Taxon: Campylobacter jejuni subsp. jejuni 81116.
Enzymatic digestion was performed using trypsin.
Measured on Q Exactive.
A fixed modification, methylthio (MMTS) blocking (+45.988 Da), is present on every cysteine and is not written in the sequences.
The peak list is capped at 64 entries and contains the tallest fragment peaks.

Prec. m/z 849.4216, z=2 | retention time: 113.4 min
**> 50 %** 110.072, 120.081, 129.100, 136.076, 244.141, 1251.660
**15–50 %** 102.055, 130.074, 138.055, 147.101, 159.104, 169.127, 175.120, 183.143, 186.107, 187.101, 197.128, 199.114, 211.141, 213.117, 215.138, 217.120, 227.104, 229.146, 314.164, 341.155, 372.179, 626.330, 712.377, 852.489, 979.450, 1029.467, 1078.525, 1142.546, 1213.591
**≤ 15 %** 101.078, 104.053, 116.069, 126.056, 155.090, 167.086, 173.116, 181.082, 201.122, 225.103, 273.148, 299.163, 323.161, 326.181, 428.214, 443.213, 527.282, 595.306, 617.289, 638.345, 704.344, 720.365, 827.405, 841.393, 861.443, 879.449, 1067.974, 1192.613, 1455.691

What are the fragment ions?
immonium E 102.055, immonium F 120.081, immonium Y 136.076, y(1) 175.120, a(2) 215.138, b(3) 372.179, EEIA internal 443.213, y(5) 712.377, y(6) 827.405, y(8) 1029.467, y(9) 1142.546, y(10) 1213.591, y(12) 1455.691

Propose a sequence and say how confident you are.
{"IEEIALSDDYFVQR": 0.99}

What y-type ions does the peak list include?
y1, y5, y6, y8, y9, y10 and y12.

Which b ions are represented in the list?
b3.

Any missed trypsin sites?
The peptide contains none.